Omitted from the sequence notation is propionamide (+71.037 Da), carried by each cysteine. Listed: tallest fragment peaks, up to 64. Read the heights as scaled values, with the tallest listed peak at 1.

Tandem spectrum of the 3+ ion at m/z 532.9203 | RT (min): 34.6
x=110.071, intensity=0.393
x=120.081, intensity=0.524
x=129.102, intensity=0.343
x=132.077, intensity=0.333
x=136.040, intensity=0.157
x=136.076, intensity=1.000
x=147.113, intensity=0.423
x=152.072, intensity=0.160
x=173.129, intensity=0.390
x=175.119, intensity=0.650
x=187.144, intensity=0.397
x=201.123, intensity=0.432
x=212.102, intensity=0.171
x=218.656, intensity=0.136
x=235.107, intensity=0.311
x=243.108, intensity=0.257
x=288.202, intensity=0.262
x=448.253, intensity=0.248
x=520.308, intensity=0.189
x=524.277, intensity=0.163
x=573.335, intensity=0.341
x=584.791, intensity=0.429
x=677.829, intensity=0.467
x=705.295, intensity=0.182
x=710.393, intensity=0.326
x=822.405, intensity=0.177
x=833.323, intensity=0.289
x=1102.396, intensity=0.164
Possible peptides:
1) NQWDNTQHGVELR - 0.99
PTMs: none | Elemental formula: C67H101N23O23 | Theoretical neutral mass: 1595.7441 Da | Explained intensity: 34% | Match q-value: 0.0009 | Source protein: Utrophin (UTRN, A0AAA9TJR2) | Taxon: Bos taurus | Residues whose order the peaks leave open: N1-Q2, D4-Q7, G9-E11
Annotated peaks:
m/z 110.071: immonium H
m/z 175.119: y1+
m/z 243.108: b2+
m/z 288.202: y2+
m/z 573.335: y5+
m/z 584.791: y10++
m/z 677.829: y11++
m/z 710.393: y6+

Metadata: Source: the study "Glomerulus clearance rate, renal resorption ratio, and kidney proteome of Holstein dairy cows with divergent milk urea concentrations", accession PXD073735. Sample organism: Bos taurus. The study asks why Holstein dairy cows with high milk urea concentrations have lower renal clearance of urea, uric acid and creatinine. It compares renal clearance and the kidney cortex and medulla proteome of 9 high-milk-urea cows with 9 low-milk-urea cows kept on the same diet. Sample conditions: strain: German Holstein; material: kidney cortex and medulla; medium: total mixed ration, 15% crude protein. The protease used was trypsin. Instrument: Q Exactive HF.